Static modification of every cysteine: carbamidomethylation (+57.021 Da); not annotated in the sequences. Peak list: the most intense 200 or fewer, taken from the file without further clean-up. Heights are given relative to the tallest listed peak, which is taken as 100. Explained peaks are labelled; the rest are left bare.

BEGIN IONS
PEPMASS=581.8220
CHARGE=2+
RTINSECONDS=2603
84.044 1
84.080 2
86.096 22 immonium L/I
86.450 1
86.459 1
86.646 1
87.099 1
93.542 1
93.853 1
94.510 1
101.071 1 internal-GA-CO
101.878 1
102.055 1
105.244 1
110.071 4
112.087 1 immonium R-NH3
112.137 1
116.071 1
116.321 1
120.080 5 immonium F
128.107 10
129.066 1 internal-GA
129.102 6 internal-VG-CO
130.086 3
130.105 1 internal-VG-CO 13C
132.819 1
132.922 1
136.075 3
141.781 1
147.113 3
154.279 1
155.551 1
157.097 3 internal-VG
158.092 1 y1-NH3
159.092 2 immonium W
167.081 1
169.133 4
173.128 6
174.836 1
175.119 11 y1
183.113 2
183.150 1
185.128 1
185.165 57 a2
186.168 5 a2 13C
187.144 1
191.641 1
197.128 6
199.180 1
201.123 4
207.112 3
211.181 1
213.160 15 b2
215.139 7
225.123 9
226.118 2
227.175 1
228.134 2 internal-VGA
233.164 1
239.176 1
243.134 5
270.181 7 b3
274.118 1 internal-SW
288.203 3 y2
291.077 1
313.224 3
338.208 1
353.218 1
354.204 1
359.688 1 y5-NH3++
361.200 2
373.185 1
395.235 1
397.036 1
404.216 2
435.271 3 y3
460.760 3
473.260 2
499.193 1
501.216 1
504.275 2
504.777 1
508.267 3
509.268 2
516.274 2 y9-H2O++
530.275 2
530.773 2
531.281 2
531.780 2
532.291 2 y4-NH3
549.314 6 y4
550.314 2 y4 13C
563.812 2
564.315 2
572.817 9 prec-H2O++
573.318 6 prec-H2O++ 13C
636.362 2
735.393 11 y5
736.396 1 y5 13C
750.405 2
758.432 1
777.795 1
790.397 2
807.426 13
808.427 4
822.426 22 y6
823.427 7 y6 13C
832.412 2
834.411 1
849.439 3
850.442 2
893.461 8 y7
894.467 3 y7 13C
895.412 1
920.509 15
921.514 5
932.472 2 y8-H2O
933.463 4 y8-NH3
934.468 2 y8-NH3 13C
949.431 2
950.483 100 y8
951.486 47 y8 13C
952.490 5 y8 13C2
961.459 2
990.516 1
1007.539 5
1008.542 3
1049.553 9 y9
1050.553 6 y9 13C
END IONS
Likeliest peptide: LVGASWNFIR
Confidence: very high
Modifications: none | Elemental formula: C55H83N15O13 | Calculated mass: 1161.6295 Da | Error: -0.0 ppm | Matched intensity: 66% | Precursor neutral mass: 1161.629 Da | Residues whose order the peaks leave open: none

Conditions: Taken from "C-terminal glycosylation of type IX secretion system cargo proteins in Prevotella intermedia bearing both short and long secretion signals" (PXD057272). Species: Prevotella intermedia ATCC 25611 = DSM 20706. Experimental condition: strain: ATCC 25611; medium: brain-heart infusion and tryptic soy broth with hemin, vitamin K and cysteine; time: 24 h growth. The protease here was trypsin. Spectra were acquired on Orbitrap Fusion Lumos.